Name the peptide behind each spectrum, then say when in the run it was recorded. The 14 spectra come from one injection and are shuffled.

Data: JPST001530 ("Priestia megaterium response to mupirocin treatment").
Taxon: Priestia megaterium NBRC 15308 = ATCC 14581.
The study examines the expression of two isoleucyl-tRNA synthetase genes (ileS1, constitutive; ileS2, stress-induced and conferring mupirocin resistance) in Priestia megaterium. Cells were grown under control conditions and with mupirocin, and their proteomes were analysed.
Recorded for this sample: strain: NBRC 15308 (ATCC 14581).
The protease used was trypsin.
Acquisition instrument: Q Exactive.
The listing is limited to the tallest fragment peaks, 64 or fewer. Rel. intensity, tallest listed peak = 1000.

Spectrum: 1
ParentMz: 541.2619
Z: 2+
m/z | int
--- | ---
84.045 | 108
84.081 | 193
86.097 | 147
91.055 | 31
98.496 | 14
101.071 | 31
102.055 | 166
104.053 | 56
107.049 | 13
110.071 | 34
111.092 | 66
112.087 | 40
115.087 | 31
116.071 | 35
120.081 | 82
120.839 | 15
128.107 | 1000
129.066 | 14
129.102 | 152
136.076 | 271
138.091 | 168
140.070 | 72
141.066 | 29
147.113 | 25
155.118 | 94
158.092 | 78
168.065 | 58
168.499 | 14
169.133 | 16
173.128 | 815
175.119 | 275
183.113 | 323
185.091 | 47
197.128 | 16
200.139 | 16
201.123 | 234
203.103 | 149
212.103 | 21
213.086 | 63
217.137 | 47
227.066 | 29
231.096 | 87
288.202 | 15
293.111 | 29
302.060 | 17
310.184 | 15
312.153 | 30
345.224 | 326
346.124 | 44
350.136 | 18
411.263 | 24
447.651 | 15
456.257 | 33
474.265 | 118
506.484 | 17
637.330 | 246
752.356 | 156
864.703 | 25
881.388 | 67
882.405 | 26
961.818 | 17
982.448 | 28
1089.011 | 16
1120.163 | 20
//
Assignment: VTEDYEGLR - 99%
Assignments: E-H2O immonium at 84.05, L/I immonium at 86.10, E immonium at 102.06, R-NH3 immonium at 112.09, Y immonium at 136.08, y1-NH3 at 158.09, a2 at 173.13, y1 at 175.12, b2-H2O at 183.11, b2 at 201.12, int. TE-CO at 203.10, int. TE-H2O at 213.09, int. TE at 231.10, y2 at 288.20, int. YE at 293.11, b3-H2O at 312.15, y3 at 345.22, int. TED at 346.12, int. YEG at 350.14, y4-H2O at 456.26, y4 at 474.27, y5 at 637.33, y6 at 752.36, y8 at 982.45
RT (min): 28.4

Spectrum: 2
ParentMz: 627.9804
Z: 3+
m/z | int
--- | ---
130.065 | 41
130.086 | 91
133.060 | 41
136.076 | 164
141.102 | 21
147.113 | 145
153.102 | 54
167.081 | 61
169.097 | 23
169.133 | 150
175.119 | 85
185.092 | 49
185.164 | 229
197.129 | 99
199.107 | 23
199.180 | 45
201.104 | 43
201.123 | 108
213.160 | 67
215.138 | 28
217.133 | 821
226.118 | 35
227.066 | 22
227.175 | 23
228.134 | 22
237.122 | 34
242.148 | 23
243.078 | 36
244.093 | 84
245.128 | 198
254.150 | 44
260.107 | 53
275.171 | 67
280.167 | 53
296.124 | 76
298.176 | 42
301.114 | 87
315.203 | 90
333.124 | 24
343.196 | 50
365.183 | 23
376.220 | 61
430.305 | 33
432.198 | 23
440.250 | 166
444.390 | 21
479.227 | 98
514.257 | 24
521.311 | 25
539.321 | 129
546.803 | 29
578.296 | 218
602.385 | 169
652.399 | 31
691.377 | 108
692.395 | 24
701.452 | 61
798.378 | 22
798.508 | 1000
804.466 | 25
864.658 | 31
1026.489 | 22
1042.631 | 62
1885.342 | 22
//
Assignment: DQGLTYSPSEIIVCTGAK - 99%
Assignments: y1-NH3 at 130.09, Y immonium at 136.08, y1 at 147.11, y2-NH3 at 201.12, b2-NH3 at 227.07, b2 at 244.09, y3 at 275.17, b3 at 301.11, int. CTGA at 333.12, y4 at 376.22, y5 at 479.23, y6 at 578.30, y7 at 691.38, y8 at 804.47
RT (min): 89.4

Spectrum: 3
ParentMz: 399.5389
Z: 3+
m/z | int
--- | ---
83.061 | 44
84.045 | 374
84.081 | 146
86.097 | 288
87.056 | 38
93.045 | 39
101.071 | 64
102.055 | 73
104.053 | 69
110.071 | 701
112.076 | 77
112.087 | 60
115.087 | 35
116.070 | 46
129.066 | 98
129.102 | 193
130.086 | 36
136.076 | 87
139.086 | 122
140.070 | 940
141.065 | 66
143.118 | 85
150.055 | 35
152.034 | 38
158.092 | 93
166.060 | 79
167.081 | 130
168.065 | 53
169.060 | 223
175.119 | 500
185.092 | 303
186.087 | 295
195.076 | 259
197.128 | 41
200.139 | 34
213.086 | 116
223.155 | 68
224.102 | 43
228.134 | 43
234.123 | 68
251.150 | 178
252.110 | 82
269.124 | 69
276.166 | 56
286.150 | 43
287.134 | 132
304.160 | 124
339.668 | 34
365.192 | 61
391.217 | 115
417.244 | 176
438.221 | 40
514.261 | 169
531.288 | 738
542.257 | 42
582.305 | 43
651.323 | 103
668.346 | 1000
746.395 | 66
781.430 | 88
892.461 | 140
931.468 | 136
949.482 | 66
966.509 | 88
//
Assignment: ETGQLHNIER - 99%
Assignments: E-H2O immonium at 84.05, L/I immonium at 86.10, N immonium at 87.06, Q immonium at 101.07, a1 at 102.06, H immonium at 110.07, R-NH3 immonium at 112.09, y1-NH3 at 158.09, y1 at 175.12, int. GQ at 186.09, int. NI-CO at 200.14, b2-H2O at 213.09, int. LH-CO at 223.16, int. NI at 228.13, int. LH at 251.15, int. HN at 252.11, y2-H2O at 286.15, y2-NH3 at 287.13, y2 at 304.16, int. LHN at 365.19, y6(2+) at 391.22, y3 at 417.24, b8-H2O(2+) at 438.22, y4-NH3 at 514.26, y4 at 531.29, y5-NH3 at 651.32, y5 at 668.35, y6 at 781.43, y7-NH3 at 892.46, y8-NH3 at 949.48, y8 at 966.51
RT (min): 15.9

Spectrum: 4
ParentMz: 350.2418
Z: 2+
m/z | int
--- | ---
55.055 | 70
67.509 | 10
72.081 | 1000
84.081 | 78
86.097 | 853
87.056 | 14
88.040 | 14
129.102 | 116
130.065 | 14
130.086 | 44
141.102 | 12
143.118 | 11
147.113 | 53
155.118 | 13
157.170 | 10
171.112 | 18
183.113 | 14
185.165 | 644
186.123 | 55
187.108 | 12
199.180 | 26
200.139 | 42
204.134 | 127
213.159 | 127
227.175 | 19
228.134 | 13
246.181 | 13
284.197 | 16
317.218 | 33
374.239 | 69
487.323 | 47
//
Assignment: VLLGLGK - 98%
Assignments: V immonium at 72.08, K-NH3 immonium at 84.08, L/I immonium at 86.10, y1-H2O at 129.10, y1-NH3 at 130.09, int. LG-CO at 143.12, y1 at 147.11, int. LG at 171.11, a2 at 185.17, y2-H2O at 186.12, y2-NH3 at 187.11, int. LL-CO at 199.18, y2 at 204.13, b2 at 213.16, int. LL at 227.18, int. GLG at 228.13, int. LLG at 284.20, y3 at 317.22, y4 at 374.24, y5 at 487.32
RT (min): 42.7

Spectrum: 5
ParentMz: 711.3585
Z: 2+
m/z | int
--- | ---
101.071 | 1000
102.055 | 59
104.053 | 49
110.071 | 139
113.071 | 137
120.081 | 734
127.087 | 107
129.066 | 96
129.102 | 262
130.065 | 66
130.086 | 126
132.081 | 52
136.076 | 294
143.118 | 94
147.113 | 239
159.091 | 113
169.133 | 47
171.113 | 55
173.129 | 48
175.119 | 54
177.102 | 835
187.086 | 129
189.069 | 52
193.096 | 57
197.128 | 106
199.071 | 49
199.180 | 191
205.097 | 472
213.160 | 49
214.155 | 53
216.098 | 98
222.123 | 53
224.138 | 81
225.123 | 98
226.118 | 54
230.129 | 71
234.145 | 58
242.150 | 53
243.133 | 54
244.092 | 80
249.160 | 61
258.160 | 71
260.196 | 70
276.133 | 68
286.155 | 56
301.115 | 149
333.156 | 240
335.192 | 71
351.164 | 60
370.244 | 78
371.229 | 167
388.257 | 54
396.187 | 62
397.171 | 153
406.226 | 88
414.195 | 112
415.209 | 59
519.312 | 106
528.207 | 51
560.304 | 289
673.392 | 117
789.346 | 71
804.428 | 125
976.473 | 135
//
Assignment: GFQLGDMIGDQLK - 99%
Assignments: Q immonium at 101.07, M immonium at 104.05, F immonium at 120.08, y1-H2O at 129.10, y1-NH3 at 130.09, int. LG-CO at 143.12, y1 at 147.11, int. LG at 171.11, a2 at 177.10, b2-H2O at 187.09, b2 at 205.10, int. QL-CO at 214.16, int. DQ-CO at 216.10, int. QL at 242.15, int. DQ at 244.09, y2 at 260.20, int. FQ at 276.13, int. GDQ at 301.12, b3 at 333.16, y3-H2O at 370.24, y3-NH3 at 371.23, y3 at 388.26, int. QLGD at 414.20, y5 at 560.30, y6 at 673.39, y7 at 804.43, y9 at 976.47
RT (min): 92.7

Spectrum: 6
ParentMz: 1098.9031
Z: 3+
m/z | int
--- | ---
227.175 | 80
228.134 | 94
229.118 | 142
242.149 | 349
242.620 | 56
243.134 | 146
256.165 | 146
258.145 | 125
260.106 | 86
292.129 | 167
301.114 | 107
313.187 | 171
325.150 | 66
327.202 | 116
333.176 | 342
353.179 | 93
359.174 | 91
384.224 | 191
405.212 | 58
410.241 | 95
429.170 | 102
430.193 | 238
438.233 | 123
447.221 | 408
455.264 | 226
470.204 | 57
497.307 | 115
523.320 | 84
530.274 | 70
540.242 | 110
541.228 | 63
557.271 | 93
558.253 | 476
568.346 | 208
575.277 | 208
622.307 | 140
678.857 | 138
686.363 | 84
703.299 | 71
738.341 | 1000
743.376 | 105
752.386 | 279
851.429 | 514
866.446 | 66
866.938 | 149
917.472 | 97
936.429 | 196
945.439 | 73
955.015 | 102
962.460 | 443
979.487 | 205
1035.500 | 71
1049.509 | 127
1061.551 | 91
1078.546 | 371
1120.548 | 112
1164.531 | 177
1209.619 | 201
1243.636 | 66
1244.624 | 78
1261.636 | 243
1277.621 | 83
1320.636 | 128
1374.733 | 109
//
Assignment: AAIQALGYEKDTLEVEIIQMVQLYQNGEK - 99%
Assignments: int. II at 227.18, int. VQ at 228.13, int. EV at 229.12, int. IQ at 242.15, int. LE at 243.13, b3 at 256.17, y2-H2O at 258.15, int. QM at 260.11, int. YQ at 292.13, int. NGE at 301.11, int. AIQ at 313.19, y3 at 333.18, int. QMV at 359.17, b4 at 384.22, int. QLY at 405.21, int. QNGE at 429.17, y4-NH3 at 430.19, b5-NH3 at 438.23, y4 at 447.22, b5 at 455.26, y5-H2O at 557.27, y5-NH3 at 558.25, b6 at 568.35, y5 at 575.28, b13-H2O(2+) at 678.86, y6 at 738.34, b14-H2O(2+) at 743.38, b14(2+) at 752.39, y7 at 851.43, b16(2+) at 866.45, b9 at 917.47, y8-NH3 at 962.46, y8 at 979.49, y9 at 1078.55, b12-H2O at 1243.64, b12-NH3 at 1244.62, b12 at 1261.64, y11-NH3 at 1320.64, b13 at 1374.73
RT (min): 106.4

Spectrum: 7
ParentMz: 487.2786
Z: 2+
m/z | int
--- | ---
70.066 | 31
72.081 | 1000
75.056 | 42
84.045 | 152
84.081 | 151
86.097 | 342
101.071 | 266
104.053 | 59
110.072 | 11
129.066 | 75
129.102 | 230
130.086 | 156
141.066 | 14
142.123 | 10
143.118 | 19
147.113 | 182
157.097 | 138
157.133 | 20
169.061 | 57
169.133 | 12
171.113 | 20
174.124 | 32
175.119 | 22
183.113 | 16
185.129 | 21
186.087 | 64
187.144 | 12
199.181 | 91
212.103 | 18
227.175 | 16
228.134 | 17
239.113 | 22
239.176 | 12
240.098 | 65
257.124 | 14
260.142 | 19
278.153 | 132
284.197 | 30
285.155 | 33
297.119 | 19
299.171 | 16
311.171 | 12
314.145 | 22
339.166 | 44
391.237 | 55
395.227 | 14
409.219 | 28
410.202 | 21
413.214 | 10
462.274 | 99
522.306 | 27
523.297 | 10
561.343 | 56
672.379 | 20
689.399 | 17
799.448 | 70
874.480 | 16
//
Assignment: VGQQVALMK - 99%
Assignments: V immonium at 72.08, Q-NH3 immonium at 84.05, K-NH3 immonium at 84.08, L/I immonium at 86.10, Q immonium at 101.07, M immonium at 104.05, a2 at 129.10, y1-NH3 at 130.09, int. VA-CO at 143.12, y1 at 147.11, b2 at 157.10, int. AL-CO at 157.13, int. VA at 171.11, int. AL at 185.13, int. GQ at 186.09, int. QV at 228.13, int. QQ at 257.12, y2-H2O at 260.14, y2 at 278.15, int. VAL at 284.20, b3 at 285.16, int. QVA at 299.17, int. GQQ at 314.15, y3 at 391.24, b4 at 413.21, y4 at 462.27, y5 at 561.34, y6-NH3 at 672.38, y6 at 689.40, y8 at 874.48
RT (min): 27.0

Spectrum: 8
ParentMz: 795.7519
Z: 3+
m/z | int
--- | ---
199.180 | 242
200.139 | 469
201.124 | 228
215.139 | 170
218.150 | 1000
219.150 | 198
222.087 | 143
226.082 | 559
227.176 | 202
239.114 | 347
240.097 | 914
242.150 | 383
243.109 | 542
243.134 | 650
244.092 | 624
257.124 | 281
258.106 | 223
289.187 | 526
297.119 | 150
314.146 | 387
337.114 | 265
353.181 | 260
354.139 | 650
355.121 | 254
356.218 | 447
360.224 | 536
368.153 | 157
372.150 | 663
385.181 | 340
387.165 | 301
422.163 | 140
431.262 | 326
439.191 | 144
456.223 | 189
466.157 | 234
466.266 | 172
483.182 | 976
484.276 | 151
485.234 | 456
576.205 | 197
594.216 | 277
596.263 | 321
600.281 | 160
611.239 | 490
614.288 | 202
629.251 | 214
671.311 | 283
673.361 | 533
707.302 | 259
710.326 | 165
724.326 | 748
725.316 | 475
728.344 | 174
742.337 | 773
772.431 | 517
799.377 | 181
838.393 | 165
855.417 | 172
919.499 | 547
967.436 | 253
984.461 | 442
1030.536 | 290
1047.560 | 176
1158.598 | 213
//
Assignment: EQNEQIIELLQQFVNQAAAKA - 99%
Assignments: int. II-CO at 199.18, y2-H2O at 200.14, y2-NH3 at 201.12, int. IE-CO at 215.14, y2 at 218.15, int. NE-H2O at 226.08, int. II at 227.18, b2-H2O at 240.10, int. QI at 242.15, int. QN at 243.11, int. IE at 243.13, int. NE at 244.09, int. QQ at 257.12, b2 at 258.11, y3 at 289.19, int. NQA at 314.15, b3-H2O at 354.14, b3-NH3 at 355.12, int. IIE at 356.22, y4 at 360.22, b3 at 372.15, int. NQAA at 385.18, y5 at 431.26, b4-H2O at 483.18, int. EQII at 484.28, int. NEQI at 485.23, b5-H2O at 611.24, b5 at 629.25, y7 at 673.36, b6-H2O at 724.33, b6-NH3 at 725.32, b6 at 742.34, y8 at 772.43, b7-NH3 at 838.39, b7 at 855.42, y9 at 919.50, b8-NH3 at 967.44, b8 at 984.46, y10-NH3 at 1030.54, y10 at 1047.56, y11-NH3 at 1158.60
RT (min): 109.7

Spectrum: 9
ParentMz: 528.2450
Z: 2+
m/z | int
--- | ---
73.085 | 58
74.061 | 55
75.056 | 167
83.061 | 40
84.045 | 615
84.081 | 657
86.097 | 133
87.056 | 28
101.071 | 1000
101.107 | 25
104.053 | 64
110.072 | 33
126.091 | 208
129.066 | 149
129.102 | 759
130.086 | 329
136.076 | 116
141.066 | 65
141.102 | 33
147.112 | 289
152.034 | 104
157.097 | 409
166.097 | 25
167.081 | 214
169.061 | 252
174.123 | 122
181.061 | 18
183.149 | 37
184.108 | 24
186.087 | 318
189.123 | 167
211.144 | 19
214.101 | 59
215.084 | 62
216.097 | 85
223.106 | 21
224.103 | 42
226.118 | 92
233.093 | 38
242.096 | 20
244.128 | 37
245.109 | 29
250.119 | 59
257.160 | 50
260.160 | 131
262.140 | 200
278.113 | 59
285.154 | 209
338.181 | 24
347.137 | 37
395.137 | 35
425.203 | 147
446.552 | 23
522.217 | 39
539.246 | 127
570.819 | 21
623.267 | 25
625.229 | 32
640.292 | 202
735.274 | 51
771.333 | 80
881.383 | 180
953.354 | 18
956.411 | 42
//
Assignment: VGQMTNYDK - 99%
Assignments: T immonium at 74.06, Q-NH3 immonium at 84.05, K-NH3 immonium at 84.08, N immonium at 87.06, Q immonium at 101.07, K immonium at 101.11, M immonium at 104.05, a2 at 129.10, y1-NH3 at 130.09, Y immonium at 136.08, y1 at 147.11, b2 at 157.10, y2-H2O at 244.13, y2-NH3 at 245.11, a3 at 257.16, y2 at 262.14, b3 at 285.15, int. MTN at 347.14, y3 at 425.20, y4-NH3 at 522.22, y4 at 539.25, y5-NH3 at 623.27, y5 at 640.29, y6 at 771.33, y7-H2O at 881.38, y8 at 956.41
RT (min): 17.6

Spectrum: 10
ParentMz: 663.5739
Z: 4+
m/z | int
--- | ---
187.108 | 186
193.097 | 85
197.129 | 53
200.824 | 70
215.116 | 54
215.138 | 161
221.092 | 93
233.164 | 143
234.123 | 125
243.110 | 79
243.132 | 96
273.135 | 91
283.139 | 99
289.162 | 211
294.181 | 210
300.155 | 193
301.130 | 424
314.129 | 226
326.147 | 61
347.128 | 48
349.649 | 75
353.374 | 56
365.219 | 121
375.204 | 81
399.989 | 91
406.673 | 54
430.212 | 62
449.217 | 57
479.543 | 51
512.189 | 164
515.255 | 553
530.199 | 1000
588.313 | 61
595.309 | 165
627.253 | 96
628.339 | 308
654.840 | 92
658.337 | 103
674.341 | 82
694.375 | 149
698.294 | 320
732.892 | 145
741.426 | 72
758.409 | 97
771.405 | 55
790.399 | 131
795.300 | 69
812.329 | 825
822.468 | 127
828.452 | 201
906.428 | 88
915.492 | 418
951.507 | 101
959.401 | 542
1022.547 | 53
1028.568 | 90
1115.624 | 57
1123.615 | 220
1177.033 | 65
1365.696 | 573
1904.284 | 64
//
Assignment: HYGGDPANFLDVGGGATAEKVTEAFK - 99%
Assignments: int. YG-CO at 193.10, int. YG at 221.09, int. GGGA at 243.11, a2 at 273.14, int. PAN at 283.14, y2 at 294.18, b2 at 301.13, b6(2+) at 314.13, b7(2+) at 349.65, y3 at 365.22, y10(3+) at 375.20, b8(2+) at 406.67, int. PANF at 430.21, b5-H2O at 512.19, b5 at 530.20, y5 at 595.31, b6 at 627.25, y13(2+) at 654.84, y14-H2O(2+) at 674.34, y6 at 694.38, b7 at 698.29, y15(2+) at 732.89, y16(2+) at 790.40, b8-NH3 at 795.30, b8 at 812.33, y7 at 822.47, y8 at 951.51, b9 at 959.40, y9 at 1022.55, y10 at 1123.62, y14 at 1365.70
RT (min): 83.0

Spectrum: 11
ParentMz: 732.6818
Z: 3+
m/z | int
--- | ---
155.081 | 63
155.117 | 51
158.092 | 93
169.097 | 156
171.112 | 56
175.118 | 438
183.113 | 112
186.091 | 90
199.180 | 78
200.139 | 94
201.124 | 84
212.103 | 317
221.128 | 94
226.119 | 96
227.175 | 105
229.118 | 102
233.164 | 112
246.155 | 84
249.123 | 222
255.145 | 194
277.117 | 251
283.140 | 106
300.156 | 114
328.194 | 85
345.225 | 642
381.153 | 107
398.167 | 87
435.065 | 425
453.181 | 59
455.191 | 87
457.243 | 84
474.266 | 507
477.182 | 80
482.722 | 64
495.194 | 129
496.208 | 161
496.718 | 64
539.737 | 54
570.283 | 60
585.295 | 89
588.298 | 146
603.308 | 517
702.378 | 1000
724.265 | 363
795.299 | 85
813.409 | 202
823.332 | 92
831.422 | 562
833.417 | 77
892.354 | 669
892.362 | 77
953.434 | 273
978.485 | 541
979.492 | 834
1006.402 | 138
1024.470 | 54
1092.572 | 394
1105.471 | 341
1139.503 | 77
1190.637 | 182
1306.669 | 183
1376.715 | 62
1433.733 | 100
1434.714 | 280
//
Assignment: GGPAGGDGGHGADVIFEVEEGLR - 99%
Assignments: int. GP at 155.08, y1-NH3 at 158.09, int. PA at 169.10, int. GL at 171.11, y1 at 175.12, int. EV-CO at 201.12, b3 at 212.10, int. GPA at 226.12, int. EV at 229.12, int. FE-CO at 249.12, a4 at 255.15, int. FE at 277.12, b4 at 283.14, int. EGL at 300.16, y3-NH3 at 328.19, y3 at 345.23, int. HGAD at 381.15, int. PAGGD at 398.17, int. PAGGDG at 455.19, y4-NH3 at 457.24, y4 at 474.27, y5-H2O at 585.30, y5 at 603.31, y6 at 702.38, y7-H2O at 813.41, y7 at 831.42, y8 at 978.49, b13 at 1006.40, b14 at 1105.47, y10 at 1190.64, y12 at 1376.72, y13 at 1433.73
RT (min): 86.2

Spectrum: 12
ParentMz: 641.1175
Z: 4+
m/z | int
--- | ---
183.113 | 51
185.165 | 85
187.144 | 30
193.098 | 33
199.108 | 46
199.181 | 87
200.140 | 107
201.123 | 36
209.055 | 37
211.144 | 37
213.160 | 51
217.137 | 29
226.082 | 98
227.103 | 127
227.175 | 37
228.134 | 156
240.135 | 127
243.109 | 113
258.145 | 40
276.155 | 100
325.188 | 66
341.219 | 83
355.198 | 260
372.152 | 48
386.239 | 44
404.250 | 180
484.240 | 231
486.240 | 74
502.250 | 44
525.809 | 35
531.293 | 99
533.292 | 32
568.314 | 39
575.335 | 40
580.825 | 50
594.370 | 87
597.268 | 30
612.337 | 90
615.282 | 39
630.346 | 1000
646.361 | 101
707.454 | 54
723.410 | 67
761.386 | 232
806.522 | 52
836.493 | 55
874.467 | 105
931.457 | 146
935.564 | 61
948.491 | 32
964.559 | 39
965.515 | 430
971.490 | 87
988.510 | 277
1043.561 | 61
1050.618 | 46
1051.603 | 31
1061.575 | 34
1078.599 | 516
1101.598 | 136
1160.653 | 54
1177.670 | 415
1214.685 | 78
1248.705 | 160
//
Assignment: AVNQEIRPLNIVILNLMPEKEK - 99%
Assignments: y2-H2O at 258.15, y2 at 276.16, int. PLN at 325.19, int. LNI at 341.22, int. PEK at 355.20, int. NQE at 372.15, y3-H2O at 386.24, y3 at 404.25, int. PEKE at 484.24, int. MPEK at 486.24, y4 at 533.29, b10(2+) at 568.31, y5-H2O at 612.34, y5 at 630.35, y6 at 761.39, y7 at 874.47, y8-NH3 at 971.49, y8 at 988.51, y9 at 1101.60, y10 at 1214.69, b11 at 1248.71
RT (min): 95.6

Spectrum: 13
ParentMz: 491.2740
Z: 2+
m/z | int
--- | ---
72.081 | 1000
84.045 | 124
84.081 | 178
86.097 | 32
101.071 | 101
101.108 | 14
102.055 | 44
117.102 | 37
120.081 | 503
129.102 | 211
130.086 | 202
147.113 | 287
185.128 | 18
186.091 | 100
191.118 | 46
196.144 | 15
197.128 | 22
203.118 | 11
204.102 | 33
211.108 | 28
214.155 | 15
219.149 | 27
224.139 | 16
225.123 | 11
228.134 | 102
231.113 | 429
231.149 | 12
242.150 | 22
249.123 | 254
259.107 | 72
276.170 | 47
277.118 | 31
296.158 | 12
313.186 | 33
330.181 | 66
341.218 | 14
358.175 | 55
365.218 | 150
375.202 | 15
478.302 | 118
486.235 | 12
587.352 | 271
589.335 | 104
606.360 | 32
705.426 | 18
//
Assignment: EFVQLAFK - 99%
Assignments: V immonium at 72.08, E-H2O immonium at 84.05, K-NH3 immonium at 84.08, L/I immonium at 86.10, Q immonium at 101.07, K immonium at 101.11, a1 at 102.06, F immonium at 120.08, y1-H2O at 129.10, y1-NH3 at 130.09, y1 at 147.11, int. LA at 185.13, int. QL-CO at 214.16, int. VQ at 228.13, int. QL at 242.15, a2 at 249.12, b2-H2O at 259.11, y2-H2O at 276.17, b2 at 277.12, int. QLA at 313.19, int. VQL at 341.22, b3-H2O at 358.18, y3 at 365.22, int. FVQ at 375.20, y4 at 478.30, b4-H2O at 486.24, y5-NH3 at 589.34, y5 at 606.36, y6 at 705.43
RT (min): 68.3

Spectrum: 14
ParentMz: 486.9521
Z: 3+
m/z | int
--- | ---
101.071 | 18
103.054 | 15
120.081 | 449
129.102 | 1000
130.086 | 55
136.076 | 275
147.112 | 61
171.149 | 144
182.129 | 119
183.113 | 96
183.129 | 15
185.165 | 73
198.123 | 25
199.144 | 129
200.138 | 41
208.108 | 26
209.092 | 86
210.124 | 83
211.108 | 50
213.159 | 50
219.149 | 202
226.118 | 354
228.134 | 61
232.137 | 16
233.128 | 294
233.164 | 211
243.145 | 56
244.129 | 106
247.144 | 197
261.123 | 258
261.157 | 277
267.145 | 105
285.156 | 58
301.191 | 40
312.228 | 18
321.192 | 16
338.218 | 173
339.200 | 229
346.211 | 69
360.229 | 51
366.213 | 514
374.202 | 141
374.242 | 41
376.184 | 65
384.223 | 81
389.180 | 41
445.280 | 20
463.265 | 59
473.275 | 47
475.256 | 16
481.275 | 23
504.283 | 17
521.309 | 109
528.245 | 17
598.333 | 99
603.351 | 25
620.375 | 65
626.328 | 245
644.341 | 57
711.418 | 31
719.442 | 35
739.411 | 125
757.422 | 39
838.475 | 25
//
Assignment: [Gln->pyro-Glu]-QVGVPYLVVFLNK - 99%
Assignments: Q immonium at 101.07, F immonium at 120.08, y1-H2O at 129.10, y1-NH3 at 130.09, Y immonium at 136.08, y1 at 147.11, a2 at 183.11, b2 at 211.11, y2-H2O at 243.15, y2-NH3 at 244.13, y2 at 261.16, int. LVV at 312.23, int. VVF at 346.21, y6(2+) at 360.23, y3 at 374.24, int. VPYL at 473.28, parent-NH3(3+) at 481.28, y4-NH3 at 504.28, y4 at 521.31, y5-NH3 at 603.35, y5 at 620.38, y6 at 719.44
RT (min): 100.9